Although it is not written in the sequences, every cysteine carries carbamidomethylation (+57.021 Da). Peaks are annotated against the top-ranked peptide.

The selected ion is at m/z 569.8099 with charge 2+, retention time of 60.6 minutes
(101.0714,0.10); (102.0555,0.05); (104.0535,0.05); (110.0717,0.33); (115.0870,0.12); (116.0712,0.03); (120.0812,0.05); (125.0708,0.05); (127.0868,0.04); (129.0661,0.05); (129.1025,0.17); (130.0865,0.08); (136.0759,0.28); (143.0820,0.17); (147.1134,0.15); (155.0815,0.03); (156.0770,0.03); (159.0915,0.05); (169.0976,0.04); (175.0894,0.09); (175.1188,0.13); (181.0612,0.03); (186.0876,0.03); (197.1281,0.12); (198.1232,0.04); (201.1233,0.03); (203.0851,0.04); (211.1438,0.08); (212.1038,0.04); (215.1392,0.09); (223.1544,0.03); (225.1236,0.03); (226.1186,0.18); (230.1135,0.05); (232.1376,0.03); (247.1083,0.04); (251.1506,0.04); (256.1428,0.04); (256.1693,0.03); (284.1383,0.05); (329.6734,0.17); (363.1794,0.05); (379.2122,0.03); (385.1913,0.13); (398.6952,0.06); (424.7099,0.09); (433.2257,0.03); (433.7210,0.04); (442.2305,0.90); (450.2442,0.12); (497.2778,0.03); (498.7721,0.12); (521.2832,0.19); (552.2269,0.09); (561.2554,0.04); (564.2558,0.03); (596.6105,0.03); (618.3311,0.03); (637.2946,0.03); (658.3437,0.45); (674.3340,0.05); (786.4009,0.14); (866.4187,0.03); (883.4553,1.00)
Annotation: y1 +R = 175.1188, y2 +G = 232.1376, y3 +F = 379.2122, y4 +A = 450.2442, y5 +A = 521.2832, y6 +H = 658.3437, y6++ = 329.6734, y7 +Q = 786.4009, y8 +P = 883.4553, y8++ = 442.2305, y9++ +L = 498.7721, b2 +AA = 143.0820, b3 +L = 256.1693, b6 +PQH = 618.3311, y4-NH3 = 433.2257, y7-NH3++ = 385.1913, y8-NH3 = 866.4187, y8-NH3++ = 433.7210, b2-H2O = 125.0708, a2 = 115.0870, int PQ-CO = 198.1232, int LP = 211.1438, int PQ = 226.1186, int PQH = 363.1794, imm. Q = 101.0714, imm. H = 110.0717, imm. F = 120.0812
Call: AALPQHAAFGR - 99%
Mods: none | Intensity explained: 68% | Organism: Gallus gallus | Precursor neutral mass: 1137.605 Da | Order taken from the database: none

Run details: Sample details: organism: Gallus gallus; fraction: high-pH fraction 7. The protease used was trypsin. MS2 spectra: HCD, acquired on Q Exactive.